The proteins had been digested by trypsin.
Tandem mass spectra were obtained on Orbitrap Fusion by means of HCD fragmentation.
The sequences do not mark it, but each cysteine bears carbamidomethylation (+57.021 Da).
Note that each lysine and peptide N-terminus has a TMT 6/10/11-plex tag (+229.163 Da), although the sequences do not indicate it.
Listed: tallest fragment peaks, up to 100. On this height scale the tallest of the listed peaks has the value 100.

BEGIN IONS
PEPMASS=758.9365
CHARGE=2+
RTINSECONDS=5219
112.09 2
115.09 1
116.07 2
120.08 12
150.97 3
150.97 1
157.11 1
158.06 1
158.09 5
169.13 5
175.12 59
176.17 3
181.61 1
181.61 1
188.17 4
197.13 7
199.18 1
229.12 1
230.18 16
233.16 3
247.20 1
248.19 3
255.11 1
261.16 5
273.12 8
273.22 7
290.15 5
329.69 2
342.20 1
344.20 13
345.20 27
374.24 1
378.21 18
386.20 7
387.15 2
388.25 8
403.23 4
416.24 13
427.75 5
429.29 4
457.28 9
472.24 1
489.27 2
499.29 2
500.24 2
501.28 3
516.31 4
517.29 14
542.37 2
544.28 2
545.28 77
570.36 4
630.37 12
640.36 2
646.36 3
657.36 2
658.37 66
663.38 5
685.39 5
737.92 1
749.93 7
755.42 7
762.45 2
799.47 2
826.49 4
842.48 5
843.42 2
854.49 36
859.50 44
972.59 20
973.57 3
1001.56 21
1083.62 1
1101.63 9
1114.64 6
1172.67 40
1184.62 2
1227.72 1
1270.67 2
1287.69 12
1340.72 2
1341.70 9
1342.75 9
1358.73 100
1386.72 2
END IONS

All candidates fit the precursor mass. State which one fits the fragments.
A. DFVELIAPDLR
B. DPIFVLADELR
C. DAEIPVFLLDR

C

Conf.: 0.99
Annotation:
175.12	y1 +R
290.15	y2 +D
403.23	y3 +L
516.31	y4 +L
663.38	y5 +F
762.45	y6 +V
859.50	y7 +P
972.59	y8 +I
1101.63	y9 +E
1172.67	y10 +A
345.20	b1 +D
416.24	b2 +A
545.28	b3 +E
658.37	b4 +I
755.42	b5 +P
854.49	b6 +V
1001.56	b7 +F
1114.64	b8 +L
1227.72	b9 +L
1342.75	b10 +D
157.11	y1-H2O
158.09	y1-NH3
273.12	y2-NH3
386.20	y3-NH3
499.29	y4-NH3
646.36	y5-NH3
842.48	y7-NH3
1083.62	y9-H2O
640.36	b4-H2O
388.25	a2
517.29	a3
826.49	a6
749.93	prec-H2O²⁺
169.13	int. PV-CO
197.13	int. PV
229.12	int. LD
233.16	int. FL-CO
261.16	int. FL
342.20	int. LLD
344.20	int. PVF
374.24	int. FLL
457.28	int. IPVF
489.27	int. FLLD
570.36	int. PVFLL
685.39	int. PVFLLD
112.09	imm(R-NH3)
120.08	imm(F)